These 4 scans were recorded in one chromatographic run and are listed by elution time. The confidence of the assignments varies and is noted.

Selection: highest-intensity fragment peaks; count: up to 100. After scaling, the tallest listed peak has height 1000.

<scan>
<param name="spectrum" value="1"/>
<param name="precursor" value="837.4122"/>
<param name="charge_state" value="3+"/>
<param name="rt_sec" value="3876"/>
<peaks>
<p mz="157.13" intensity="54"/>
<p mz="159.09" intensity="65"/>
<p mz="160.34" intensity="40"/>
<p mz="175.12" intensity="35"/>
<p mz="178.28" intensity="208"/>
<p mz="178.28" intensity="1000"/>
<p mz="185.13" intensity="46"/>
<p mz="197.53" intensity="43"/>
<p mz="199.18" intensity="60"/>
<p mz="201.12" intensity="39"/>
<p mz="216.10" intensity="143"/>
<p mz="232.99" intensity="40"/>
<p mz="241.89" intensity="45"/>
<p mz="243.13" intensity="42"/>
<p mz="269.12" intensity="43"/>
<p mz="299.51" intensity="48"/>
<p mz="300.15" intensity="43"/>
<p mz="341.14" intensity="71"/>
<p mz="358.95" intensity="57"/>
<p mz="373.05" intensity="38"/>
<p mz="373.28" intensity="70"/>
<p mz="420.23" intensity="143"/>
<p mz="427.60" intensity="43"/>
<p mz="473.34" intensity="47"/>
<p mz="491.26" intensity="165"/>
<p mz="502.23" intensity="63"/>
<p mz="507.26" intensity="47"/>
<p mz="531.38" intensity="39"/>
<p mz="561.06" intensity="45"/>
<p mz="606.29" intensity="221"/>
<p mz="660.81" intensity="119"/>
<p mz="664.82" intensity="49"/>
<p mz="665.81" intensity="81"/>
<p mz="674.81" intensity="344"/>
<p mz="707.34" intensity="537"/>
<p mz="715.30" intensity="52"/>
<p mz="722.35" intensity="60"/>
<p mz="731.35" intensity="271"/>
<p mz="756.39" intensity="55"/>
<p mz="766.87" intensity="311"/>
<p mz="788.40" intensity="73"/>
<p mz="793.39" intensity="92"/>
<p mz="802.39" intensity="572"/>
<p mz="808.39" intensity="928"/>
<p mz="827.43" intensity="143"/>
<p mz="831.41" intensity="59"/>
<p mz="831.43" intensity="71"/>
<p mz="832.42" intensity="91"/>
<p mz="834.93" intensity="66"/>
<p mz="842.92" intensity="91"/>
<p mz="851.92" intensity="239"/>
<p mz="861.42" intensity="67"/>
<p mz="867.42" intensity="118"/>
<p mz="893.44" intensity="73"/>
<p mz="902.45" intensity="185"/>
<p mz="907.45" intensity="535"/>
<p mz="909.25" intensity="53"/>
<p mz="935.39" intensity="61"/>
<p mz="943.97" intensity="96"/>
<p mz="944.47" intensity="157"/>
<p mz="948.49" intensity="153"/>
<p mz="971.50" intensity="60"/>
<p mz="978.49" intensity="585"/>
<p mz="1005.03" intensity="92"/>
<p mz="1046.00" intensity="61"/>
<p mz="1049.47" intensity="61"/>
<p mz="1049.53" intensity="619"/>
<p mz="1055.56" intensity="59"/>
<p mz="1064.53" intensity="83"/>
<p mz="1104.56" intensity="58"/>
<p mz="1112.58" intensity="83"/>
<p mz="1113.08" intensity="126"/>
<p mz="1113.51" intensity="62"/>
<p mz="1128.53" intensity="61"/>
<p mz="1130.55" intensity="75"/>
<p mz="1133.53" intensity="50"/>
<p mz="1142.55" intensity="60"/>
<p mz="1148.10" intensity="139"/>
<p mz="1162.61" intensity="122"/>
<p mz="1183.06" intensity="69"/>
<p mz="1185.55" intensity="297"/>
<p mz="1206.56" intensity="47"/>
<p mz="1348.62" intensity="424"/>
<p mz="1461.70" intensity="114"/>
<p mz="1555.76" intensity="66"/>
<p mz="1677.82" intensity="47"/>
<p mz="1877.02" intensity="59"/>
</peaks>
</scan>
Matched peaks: 420.23: y3 +C[+71.0371]VK, 491.26: y4 +A, 606.29: y5 +D, 707.34: y6 +T, 808.39: y7 +T, 907.45: y8 +V, 978.49: y9 +A, 1049.53: y10 +A, 1162.61: y11 +I, 756.39: b8, 827.43: b9 +A, 507.26: b10++ +W, 1128.53: b11 +D, 1185.55: b12 +G, 1348.62: b13 +Y, 674.81: b13++, 1461.70: b14 +I, 731.35: b14++, 766.87: b15++ +A, 802.39: b16++ +A, 851.92: b17++ +V, 902.45: b18++ +T, 1046.00: b21++ +TDA, 1183.06: y23-NH3++, 665.81: b13-H2O++, 722.35: b14-H2O++, 793.39: b16-H2O++, 842.92: b17-H2O++, 893.44: b18-H2O++, 943.97: b19-H2O++, 831.41: p-H2O+++, 157.13: int(IA-CO), 185.13: int(IA), 201.12: int(VT), 159.09: immonium W, 944.47: b19-H2O++ M+1
Putative IDs:
1. KGEVSGPTAWDGYIAAVTTDAC[+71.0371]VK | 90%
Taxon: Bacillus subtilis
Measured neutral mass: 2509.215 Da

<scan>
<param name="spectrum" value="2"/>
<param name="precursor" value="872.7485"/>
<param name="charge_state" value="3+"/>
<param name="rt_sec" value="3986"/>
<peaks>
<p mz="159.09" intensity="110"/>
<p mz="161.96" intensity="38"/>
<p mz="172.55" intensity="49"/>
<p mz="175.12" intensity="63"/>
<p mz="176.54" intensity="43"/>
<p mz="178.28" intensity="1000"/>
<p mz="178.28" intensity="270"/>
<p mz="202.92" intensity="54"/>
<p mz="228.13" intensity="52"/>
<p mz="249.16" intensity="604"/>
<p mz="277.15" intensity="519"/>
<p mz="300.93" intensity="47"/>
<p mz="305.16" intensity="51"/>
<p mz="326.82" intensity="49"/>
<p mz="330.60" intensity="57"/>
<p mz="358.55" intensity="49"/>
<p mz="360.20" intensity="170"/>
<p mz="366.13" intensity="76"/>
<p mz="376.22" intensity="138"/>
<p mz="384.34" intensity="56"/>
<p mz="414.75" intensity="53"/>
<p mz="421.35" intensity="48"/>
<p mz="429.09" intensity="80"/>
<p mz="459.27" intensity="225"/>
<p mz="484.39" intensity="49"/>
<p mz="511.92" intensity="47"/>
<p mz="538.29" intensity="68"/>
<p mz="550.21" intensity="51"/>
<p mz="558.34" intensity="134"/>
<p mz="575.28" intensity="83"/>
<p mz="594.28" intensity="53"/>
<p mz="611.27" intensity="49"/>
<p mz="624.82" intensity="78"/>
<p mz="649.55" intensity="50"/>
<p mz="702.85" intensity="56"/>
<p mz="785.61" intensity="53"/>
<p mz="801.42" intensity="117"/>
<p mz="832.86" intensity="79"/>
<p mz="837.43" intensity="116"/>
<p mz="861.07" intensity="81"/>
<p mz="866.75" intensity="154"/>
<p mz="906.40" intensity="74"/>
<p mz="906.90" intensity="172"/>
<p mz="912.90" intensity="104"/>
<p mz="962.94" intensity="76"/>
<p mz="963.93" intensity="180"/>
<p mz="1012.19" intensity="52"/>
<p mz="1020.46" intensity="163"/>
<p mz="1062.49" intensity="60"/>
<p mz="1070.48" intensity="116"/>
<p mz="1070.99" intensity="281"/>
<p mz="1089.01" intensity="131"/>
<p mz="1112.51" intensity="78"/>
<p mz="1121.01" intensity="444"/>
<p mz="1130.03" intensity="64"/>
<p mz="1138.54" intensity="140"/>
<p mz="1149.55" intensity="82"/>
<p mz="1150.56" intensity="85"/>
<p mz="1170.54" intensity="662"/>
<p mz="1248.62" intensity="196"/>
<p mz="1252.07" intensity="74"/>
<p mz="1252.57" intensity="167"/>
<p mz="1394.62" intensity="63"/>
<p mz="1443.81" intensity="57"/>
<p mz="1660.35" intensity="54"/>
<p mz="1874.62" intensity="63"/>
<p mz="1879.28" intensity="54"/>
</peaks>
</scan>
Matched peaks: 538.29: y4, 837.43: y7 +GLE, 832.86: y14++, 906.40: y15++ +F, 962.94: y16++ +I, 1070.48: y18++ +TN, 1121.01: y19++ +T, 1170.54: y20++ +V, 1252.07: y21++ +Y, 277.15: b2 +IY, 376.22: b3 +V, 1089.01: y19-CH4SO++, 1138.54: y20-CH4SO++, 249.16: a2, 866.75: p-H2O+++, 1070.99: y18++ M+1, 1252.57: y21++ M+1
Putative IDs:
1. IYVTTNIFAHNENM[Oxidation]DGLEDYLK | 90%
Formula: C116H174N28O39S
Taxon: Bacillus subtilis
Measured neutral mass: 2615.224 Da

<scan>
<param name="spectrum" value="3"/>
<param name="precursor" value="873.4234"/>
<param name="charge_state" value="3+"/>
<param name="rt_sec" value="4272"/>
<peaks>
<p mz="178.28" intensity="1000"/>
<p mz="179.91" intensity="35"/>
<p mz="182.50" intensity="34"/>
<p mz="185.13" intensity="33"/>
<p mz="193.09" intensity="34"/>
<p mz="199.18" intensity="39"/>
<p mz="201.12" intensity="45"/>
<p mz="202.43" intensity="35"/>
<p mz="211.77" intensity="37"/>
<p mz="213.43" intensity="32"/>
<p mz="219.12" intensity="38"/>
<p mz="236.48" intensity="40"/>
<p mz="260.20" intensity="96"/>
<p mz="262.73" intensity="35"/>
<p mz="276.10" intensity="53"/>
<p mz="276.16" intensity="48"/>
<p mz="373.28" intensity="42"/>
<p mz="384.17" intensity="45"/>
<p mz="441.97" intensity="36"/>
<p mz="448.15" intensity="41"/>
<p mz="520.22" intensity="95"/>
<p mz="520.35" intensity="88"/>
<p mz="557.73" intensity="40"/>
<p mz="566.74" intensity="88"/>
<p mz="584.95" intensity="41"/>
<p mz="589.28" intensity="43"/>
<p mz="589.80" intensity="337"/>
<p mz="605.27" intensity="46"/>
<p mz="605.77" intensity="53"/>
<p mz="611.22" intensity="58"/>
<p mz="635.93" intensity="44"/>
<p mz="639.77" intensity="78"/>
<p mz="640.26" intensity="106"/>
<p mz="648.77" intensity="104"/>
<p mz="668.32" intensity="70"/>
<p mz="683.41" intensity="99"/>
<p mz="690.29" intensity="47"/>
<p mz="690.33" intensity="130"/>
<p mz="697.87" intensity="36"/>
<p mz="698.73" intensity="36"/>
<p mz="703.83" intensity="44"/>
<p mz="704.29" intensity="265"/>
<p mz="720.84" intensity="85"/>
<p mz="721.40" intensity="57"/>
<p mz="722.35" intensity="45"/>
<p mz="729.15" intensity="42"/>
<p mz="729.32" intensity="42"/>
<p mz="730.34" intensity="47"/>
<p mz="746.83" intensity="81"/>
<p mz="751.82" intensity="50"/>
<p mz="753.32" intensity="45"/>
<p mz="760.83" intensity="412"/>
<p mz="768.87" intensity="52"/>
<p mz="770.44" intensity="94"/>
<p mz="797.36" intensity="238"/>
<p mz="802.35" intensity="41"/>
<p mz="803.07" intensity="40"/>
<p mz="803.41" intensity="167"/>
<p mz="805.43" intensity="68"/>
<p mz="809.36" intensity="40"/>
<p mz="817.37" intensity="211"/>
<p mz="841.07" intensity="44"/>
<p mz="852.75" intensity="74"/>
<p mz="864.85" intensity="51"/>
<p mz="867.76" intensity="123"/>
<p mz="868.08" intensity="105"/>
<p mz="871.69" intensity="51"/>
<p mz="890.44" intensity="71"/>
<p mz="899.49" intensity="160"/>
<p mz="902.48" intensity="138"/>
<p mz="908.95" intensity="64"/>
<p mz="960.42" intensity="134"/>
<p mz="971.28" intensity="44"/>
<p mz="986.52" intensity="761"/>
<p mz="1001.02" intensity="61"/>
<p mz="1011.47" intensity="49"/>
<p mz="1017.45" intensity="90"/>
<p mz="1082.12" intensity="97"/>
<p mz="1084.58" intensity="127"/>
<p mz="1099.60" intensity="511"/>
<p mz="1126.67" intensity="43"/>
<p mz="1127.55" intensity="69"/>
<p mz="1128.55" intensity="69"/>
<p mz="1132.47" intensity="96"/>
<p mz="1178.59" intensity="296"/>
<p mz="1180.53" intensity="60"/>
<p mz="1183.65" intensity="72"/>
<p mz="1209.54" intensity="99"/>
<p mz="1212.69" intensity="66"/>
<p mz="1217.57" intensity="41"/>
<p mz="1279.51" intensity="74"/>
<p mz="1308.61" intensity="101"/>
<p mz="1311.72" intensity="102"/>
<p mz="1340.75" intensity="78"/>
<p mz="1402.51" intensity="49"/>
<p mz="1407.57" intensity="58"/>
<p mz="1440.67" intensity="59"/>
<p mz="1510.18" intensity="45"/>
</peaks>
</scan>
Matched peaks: 1178.59: y9, 589.80: y9++, 721.40: b7, 1127.55: b10 +YEN, 1440.67: b13 +PSE, 720.84: b13++, 1128.55: b10 M+1
Putative IDs:
1. VHITAQAYENPSEPPMFC[+71.0371]MLLR | 60%
2. another sequence or form | 40%
Measured neutral mass: 2617.248 Da

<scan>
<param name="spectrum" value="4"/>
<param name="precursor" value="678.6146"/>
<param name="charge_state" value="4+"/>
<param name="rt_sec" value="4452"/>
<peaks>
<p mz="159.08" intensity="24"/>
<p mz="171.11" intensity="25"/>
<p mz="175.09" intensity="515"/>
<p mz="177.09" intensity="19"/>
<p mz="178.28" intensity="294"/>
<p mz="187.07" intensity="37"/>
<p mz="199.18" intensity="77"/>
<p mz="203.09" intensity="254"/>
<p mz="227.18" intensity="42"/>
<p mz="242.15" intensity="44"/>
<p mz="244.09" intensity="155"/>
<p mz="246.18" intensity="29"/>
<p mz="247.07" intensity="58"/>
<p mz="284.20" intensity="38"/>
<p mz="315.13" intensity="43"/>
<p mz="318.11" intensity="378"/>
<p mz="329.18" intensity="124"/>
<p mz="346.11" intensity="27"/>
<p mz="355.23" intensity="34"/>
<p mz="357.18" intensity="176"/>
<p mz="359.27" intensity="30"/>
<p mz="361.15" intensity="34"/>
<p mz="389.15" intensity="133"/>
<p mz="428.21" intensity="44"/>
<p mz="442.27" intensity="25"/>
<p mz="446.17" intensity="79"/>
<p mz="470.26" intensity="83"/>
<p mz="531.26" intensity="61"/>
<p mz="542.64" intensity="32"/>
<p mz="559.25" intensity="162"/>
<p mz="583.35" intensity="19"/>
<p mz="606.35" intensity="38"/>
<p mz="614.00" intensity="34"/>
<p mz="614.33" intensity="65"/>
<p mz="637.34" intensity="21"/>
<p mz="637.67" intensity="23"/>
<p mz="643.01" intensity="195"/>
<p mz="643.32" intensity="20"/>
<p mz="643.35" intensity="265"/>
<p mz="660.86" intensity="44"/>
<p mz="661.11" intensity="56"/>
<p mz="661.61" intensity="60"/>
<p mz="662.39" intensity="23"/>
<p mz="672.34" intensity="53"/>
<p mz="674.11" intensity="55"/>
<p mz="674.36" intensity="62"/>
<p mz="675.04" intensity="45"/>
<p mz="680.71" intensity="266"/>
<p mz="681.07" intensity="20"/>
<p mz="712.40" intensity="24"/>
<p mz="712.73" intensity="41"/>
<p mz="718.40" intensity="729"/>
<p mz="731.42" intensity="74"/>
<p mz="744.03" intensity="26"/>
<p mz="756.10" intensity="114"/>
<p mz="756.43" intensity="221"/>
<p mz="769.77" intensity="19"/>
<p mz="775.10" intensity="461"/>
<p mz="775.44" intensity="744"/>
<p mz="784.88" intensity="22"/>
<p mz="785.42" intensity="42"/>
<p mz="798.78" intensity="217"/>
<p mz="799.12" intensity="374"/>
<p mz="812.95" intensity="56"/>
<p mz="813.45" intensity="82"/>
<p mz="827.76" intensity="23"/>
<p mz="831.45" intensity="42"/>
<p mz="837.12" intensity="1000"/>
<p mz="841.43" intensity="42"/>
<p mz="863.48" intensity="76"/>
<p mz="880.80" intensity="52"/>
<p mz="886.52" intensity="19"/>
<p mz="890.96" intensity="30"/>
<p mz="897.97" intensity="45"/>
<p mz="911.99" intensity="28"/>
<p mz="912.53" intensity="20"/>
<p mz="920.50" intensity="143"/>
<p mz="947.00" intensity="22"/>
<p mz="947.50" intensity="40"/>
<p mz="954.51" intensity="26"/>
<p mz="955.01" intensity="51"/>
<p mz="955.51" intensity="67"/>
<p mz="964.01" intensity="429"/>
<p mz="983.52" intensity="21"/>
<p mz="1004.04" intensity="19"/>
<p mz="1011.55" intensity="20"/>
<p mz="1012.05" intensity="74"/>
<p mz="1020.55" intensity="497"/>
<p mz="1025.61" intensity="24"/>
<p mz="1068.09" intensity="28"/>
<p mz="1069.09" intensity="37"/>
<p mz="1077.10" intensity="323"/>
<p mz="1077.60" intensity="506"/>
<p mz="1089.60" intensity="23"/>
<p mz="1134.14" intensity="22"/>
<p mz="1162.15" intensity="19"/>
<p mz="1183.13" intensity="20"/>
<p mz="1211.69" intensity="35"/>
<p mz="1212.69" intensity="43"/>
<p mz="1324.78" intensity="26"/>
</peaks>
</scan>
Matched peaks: 246.18: y2 +VK, 359.27: y3 +I, 756.43: y7, 912.53: y8 +R, 1025.61: y9 +L, 1211.69: y10 +W, 606.35: y10++, 1324.78: y11 +L, 442.27: y11+++, 731.42: y12++ +H, 812.95: y13++ +Y, 863.48: y14++ +T, 920.50: y15++ +N, 614.00: y15+++, 964.01: y16++ +S, 643.01: y16+++, 1020.55: y17++ +L, 680.71: y17+++, 1077.10: y18++ +I, 718.40: y18+++, 756.10: y19+++ +I, 1162.15: y20++ +G, 775.10: y20+++, 798.78: y21+++ +A, 837.12: y22+++ +D, 880.80: y23+++ +M, 660.86: y23++++, 203.09: b2 +AM, 318.11: b3 +D, 389.15: b4 +A, 446.17: b5 +G, 559.25: b6 +I, 672.34: b7 +I, 785.42: b8 +L, 911.99: y15-NH3++, 955.01: y16-H2O++, 955.51: y16-NH3++, 1011.55: y17-H2O++, 1012.05: y17-NH3++, 1068.09: y18-H2O++, 175.09: a2, 361.15: a4, 531.26: a6, 674.11: p-H2O++++, 674.36: p-NH3++++, 159.08: int(DA-CO), 171.11: int(GI), 187.07: int(DA), 199.18: int(II-CO), 227.18: int(II), 242.15: int(AGI), 244.09: int(QD), 247.07: int(MD), 284.20: int(GII), 355.23: int(AGII), 357.18: int(QDI), 614.33: y15+++ M+1, 643.35: y16+++ M+1, 661.11: y23++++ M+1, 775.44: y20+++ M+1, 799.12: y21+++ M+1, 813.45: y13++ M+1, 1077.60: y18++ M+1, 1212.69: y10 M+1
Putative IDs:
1. AMDAGIILSNTYHLWLRPGQDIVK | 99%
Formula: C123H195N33O34S
Taxon: Bacillus subtilis
Measured neutral mass: 2710.429 Da

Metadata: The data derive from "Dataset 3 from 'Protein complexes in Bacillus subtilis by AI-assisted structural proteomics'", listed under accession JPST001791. This one is from Bacillus subtilis subsp. subtilis str. 168. Cells crosslinked in suspension with DSSO, lysed; soluble proteome fractionated by protein SEC into pools; tryptic digestion; crosslinked peptides enriched by SCX and separated by peptide SEC; Orbitrap Fusion Lumos or Q Exactive HF LC-MS/MS. The proteins underwent trypsin digestion. MS/MS acquired on Orbitrap Fusion Lumos.